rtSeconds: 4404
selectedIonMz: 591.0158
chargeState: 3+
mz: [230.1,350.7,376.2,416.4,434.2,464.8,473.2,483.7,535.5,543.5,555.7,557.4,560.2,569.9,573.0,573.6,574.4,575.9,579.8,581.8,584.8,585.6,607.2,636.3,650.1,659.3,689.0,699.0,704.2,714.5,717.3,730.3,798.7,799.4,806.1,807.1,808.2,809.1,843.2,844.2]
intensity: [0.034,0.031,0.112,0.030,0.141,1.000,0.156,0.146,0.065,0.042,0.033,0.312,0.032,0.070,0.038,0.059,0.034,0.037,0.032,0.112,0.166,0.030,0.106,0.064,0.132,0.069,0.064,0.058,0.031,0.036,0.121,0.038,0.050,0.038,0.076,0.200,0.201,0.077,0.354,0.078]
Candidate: [TMT6plex]-LK[TMT6plex]LDWVYGYR
P(correct): 0.98
Molecular formula: C80[13C]8H133N17[15N]2O19 | Monoisotopic mass: 1770.0234 Da | Error: +1.2 ppm | Bonds covered: 5 of 9 | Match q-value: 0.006 | Protein match: Echinoderm microtubule-associated protein-like 2 (Eml2, Q7TNG5) | Residues: 55-64 | Neutral mass: 1770.026 Da | Residues the ladder does not order: L1-D4, Y9-R10
Peak assignments:
ion	m/z
b4++	464.8
b5++	557.4
b6++	607.2
b7++	689.0
b8++	717.3
y6	843.2
y6 M+1	844.2

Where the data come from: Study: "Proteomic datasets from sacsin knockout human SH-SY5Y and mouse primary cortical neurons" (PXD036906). The sample derives from Mus musculus. The peptides come from proteins digested with trypsin. Fragment ions were generated by CID. Fragment masses are of low resolution, good to about 0.5 m/z.